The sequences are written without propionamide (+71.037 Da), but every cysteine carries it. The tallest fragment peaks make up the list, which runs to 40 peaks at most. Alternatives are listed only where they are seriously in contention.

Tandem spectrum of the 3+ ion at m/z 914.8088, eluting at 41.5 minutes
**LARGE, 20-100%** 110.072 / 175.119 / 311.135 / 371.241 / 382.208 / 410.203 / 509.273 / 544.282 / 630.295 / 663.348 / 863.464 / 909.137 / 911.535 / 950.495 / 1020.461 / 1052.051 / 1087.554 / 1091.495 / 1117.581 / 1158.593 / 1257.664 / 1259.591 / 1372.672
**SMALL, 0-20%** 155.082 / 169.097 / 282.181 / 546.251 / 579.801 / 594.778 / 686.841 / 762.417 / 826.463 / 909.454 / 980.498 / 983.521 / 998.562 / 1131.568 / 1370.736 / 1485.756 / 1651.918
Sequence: (pyro)-QAQVVMHDQAPALIVAHSTVYEPVR 0.99
Modifications: cyclisation to pyroglutamate on the N-terminus; Molecular formula: C122H192N34O36S; Precursor error: +3.2 ppm; Matched intensity: 93%; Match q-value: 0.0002; Observed mass: 2741.405 Da
Fragment ions:
* 110.072 = H immonium
* 155.082 = a2
* 169.097 = int AP
* 175.119 = y1
* 282.181 = int PAL
* 311.135 = b3
* 371.241 = y3
* 382.208 = a4
* 410.203 = b4
* 509.273 = b5
* 544.282 = y9^2+
* 546.251 = b10^2+
* 579.801 = y10^2+
* 594.778 = b11^2+
* 630.295 = b12^2+
* 663.348 = y5
* 686.841 = b13^2+
* 762.417 = y6
* 826.463 = y15^2+
* 863.464 = y7
* 909.137 = parent-NH3^3+
* 950.495 = y8
* 983.521 = y18^2+
* 1020.461 = b9
* 1052.051 = y19^2+
* 1087.554 = y9
* 1091.495 = b10
* 1117.581 = y20^2+
* 1158.593 = y10
* 1257.664 = y11
* 1259.591 = b12
* 1370.736 = y12
* 1372.672 = b13
* 1485.756 = b14
* 1651.918 = y15

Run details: Protease: trypsin. Run on Q Exactive.